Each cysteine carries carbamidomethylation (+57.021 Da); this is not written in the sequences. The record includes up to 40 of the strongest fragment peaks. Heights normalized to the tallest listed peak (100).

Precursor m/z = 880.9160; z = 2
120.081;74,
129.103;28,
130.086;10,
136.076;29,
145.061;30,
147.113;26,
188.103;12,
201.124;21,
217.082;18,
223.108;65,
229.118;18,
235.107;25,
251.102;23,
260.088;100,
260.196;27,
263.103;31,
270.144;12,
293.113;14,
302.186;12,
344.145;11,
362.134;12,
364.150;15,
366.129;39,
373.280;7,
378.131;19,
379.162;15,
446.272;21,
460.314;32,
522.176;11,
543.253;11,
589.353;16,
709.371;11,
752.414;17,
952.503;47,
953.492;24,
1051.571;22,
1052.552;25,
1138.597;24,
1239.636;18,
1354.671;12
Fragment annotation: 120.081 = immonium F; 129.103 = y_1-H2O; 130.086 = y_1-NH3; 136.076 = immonium Y; 145.061 = b_2; 147.113 = y_1; 201.124 = int. SI; 217.082 = int. DT; 235.107 = int. DF-CO; 260.088 = b_3; 260.196 = y_2; 263.103 = int. DF; 293.113 = int. EY; 364.150 = int. FDT; 373.280 = y_3; 378.131 = int. DFD; 460.314 = y_4; 522.176 = b_5; 589.353 = y_5; 752.414 = y_6; 952.503 = y_8; 1051.571 = y_9; 1138.597 = y_10; 1239.636 = y_11; 1354.671 = y_12
Top candidate: SGDFDTSVAEYESILK (confidence 0.99)
Formula: C77H117N17O30
Monoisotopic mass: 1759.8152 Da
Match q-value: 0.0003
Protein's organism: Phaeodactylum tricornutum

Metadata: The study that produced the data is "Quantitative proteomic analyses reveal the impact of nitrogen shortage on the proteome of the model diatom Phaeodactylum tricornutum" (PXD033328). Derived from Phaeodactylum tricornutum. 20 µg protein stacked in NuPAGE gel, in-gel trypsin digestion, tip-based strong cation exchange into 4 fractions, C18 desalting; nanoLC (Reprosil C18, 140 min gradient) on Q Exactive HF, data-dependent MS/MS. Recorded for this sample: strain: Pt1 CCMP2561; material: cells; time: 7 days. The peptides result from digestion with trypsin. Measured on Q Exactive HF (HCD).